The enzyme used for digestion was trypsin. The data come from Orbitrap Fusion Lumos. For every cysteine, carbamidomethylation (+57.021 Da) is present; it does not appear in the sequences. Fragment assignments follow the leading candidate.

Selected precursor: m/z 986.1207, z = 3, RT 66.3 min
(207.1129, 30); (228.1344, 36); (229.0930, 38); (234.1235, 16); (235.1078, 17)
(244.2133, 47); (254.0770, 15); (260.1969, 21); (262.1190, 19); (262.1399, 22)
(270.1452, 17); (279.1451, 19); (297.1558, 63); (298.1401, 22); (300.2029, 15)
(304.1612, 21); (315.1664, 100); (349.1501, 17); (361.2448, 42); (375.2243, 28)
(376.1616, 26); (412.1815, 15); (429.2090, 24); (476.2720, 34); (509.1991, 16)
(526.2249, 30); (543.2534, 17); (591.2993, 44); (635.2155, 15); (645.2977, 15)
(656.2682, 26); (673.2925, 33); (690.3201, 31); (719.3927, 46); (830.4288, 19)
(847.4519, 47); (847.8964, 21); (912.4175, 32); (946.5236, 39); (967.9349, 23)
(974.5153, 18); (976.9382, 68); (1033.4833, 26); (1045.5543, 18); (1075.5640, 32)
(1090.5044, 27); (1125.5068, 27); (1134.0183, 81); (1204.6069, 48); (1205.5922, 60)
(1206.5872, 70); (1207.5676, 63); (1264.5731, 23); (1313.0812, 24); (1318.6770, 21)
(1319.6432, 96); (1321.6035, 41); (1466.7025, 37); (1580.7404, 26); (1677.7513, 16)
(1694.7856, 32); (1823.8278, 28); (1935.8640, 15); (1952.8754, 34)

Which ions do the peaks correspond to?
b3+ (315.1664), y11+ (1319.6432), y19++ (1134.0183), y16++ (976.9382), b3-H2O+ (297.1558), y10+ (1204.6069), y7+ (847.4519), y6+ (719.3927), y5+ (591.2993), y3+ (361.2448), y22++ (1321.6035), y8+ (946.5236), internal NN (229.0930), y12+ (1466.7025), internal LN (228.1344), y16+ (1952.8754), y4+ (476.2720), b6-NH3+ (673.2925), y14+ (1694.7856), y15++ (912.4175), y9+ (1075.5640), b6+ (690.3201), internal FS-CO (207.1129), b5-NH3+ (526.2249), y15+ (1823.8278), y19-NH3++ (1125.5068), y18++ (1090.5044), y17++ (1033.4833), y13+ (1580.7404), internal NNF (376.1616), b4+ (429.2090), y22-NH3++ (1313.0812), y21++ (1264.5731), y16-H2O++ (967.9349), b3-NH3+ (298.1401), y14++ (847.8964), y2+ (260.1969), internal NF (262.1190), y7-NH3+ (830.4288), internal FS (235.1078), b5+ (543.2534), internal NFS (349.1501), y14-NH3+ (1677.7513), internal NF-CO (234.1235), b4-NH3+ (412.1815)

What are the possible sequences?
NSLNNFSNIEENNFDEEVQKDDTIK
Match confidence: 99%

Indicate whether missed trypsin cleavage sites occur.
n = 1; after K20.